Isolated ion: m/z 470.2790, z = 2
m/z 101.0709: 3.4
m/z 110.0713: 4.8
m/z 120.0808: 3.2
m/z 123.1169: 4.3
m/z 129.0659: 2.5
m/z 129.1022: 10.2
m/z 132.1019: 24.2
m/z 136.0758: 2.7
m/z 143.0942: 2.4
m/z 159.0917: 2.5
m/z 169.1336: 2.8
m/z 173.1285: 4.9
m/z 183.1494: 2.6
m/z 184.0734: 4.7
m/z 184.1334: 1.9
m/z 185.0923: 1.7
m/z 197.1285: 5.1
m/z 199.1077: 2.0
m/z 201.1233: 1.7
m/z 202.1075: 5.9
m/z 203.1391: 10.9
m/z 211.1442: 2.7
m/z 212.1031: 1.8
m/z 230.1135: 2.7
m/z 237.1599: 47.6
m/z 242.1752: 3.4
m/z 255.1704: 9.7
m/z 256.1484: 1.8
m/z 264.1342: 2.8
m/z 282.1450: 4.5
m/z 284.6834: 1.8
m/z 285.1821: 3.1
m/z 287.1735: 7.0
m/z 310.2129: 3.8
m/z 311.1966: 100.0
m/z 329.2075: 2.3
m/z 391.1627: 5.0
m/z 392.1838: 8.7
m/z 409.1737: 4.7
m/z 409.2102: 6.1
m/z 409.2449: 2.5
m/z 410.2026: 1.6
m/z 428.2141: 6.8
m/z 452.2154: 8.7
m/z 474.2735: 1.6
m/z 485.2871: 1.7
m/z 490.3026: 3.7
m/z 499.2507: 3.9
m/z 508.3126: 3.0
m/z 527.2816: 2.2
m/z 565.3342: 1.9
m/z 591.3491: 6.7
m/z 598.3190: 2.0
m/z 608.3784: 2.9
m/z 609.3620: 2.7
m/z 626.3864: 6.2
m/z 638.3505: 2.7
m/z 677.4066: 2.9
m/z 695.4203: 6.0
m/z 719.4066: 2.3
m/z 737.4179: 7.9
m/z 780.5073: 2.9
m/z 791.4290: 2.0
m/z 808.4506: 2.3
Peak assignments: 132.1019: y1, 203.1391: y2, 197.1285: b2, 310.2129: b3, 508.3126: b5, 609.3620: b6, 737.4179: b7, 808.4506: b8, 490.3026: b5-H2O, 591.3491: b6-H2O, 719.4066: b7-H2O, 791.4290: b8-NH3, 169.1336: a2, 101.0709: imm. Q
Match: VPLPTTQAL
Certainty: 0.95
Modified residues: none
Molecular formula: C43H74N10O13
Calculated mass: 938.5437 Da
Explained intensity: 20%
From protein: Serine/threonine-protein kinase MRCK beta (CDC42BPB, Q9Y5S2)
Protein positions: 1008-1016
Organism: Homo sapiens
Measured neutral mass: 938.543 Da
Residues whose order the peaks leave open: V1-P2, P4-T5

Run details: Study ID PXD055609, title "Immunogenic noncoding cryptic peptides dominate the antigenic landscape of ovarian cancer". The sample material stems from Homo sapiens. The sample: clinical group: metastatic ovarian cancer; extract: HLA class I immunopeptidome. Protease digestion: not performed. Instrument: Orbitrap Eclipse (fragmentation by HCD).